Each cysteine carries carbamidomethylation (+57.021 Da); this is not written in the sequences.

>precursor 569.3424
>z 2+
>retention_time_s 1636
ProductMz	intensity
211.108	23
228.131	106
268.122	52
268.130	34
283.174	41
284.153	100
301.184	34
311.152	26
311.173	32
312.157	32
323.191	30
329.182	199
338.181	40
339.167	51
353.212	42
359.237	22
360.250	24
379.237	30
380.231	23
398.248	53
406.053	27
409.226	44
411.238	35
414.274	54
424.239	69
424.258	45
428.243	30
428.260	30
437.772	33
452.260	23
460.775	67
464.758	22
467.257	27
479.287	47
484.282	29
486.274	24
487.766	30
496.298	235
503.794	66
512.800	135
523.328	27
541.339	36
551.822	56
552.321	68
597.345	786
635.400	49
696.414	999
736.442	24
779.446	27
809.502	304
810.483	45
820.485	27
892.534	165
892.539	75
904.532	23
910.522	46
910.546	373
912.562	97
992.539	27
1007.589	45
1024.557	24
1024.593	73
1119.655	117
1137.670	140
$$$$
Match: INTLVTHALR
Estimated probability: 0.99
PTMs: none | Precursor error: +3.2 ppm | Explained intensity: 67% | From protein: YjgP/YjgQ family membrane permease (CCNA_01214, A0A0H3C6S8) | Organism: Caulobacter vibrioides | Order not fixed by the main ion series: A8-R10
Peak labels: 211.108 is b2-NH3+; 228.131 is b2+; 301.184 is a3+; 311.173 is b3-H2O+; 312.157 is b3-NH3+; 329.182 is b3+; 338.181 is internal VTH; 359.237 is y3+; 424.258 is b4-H2O+; 496.298 is y4+; 503.794 is y9-H2O++; 512.800 is y9++; 523.328 is b5-H2O+; 541.339 is b5+; 597.345 is y5+; 696.414 is y6+; 779.446 is b7+; 809.502 is y7+; 892.539 is y8-H2O+; 910.546 is y8+; 1024.593 is y9+; 1137.670 is prec+

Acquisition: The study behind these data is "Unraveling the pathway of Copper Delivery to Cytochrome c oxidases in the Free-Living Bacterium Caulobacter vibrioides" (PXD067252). The material is from Caulobacter vibrioides NA1000. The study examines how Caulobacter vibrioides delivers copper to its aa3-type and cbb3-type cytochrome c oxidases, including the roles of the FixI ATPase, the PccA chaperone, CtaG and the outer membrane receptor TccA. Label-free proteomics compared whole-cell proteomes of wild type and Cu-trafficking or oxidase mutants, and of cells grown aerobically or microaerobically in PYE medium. Sample details: strain: NA1000; material: whole cells. Enzyme: trypsin. MS used: timsTOF Pro.